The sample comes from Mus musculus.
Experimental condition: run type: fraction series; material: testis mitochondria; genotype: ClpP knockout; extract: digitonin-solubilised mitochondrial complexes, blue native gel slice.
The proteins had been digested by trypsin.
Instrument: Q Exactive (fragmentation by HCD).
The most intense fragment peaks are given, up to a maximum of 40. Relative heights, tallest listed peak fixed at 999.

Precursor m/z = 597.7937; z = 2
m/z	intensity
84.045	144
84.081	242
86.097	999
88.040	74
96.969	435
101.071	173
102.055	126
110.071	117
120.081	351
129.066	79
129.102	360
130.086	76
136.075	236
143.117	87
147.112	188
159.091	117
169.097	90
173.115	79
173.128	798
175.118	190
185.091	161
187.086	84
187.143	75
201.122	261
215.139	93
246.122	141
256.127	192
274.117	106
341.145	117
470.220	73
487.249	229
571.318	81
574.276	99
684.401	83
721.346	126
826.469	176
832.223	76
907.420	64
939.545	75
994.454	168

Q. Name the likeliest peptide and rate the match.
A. TVSWFSPNEK, confident

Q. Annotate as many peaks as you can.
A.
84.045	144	imm E-H2O
84.081	242	imm K-NH3
86.097	999	?
88.040	74	?
96.969	435	?
101.071	173	?
102.055	126	imm E
110.071	117	?
120.081	351	imm F
129.066	79	?
129.102	360	y1-H2O
130.086	76	y1-NH3
136.075	236	?
143.117	87	?
147.112	188	y1
159.091	117	imm W
169.097	90	?
173.115	79	?
173.128	798	a2
175.118	190	?
185.091	161	?
187.086	84	?
187.143	75	?
201.122	261	b2
215.139	93	?
246.122	141	?
256.127	192	?
274.117	106	?
341.145	117	int. PNE
470.220	73	y4-NH3
487.249	229	y4
571.318	81	?
574.276	99	y5
684.401	83	?
721.346	126	y6
826.469	176	?
832.223	76	?
907.420	64	y7
939.545	75	?
994.454	168	y8
Probably co-isolated: SPAIAALGPIER, charge 2, m/z 597.85; its peaks: y1 at 175.12, b2 at 185.09, b3 at 256.13, y5 at 571.32, y6 at 684.40, y8 at 826.47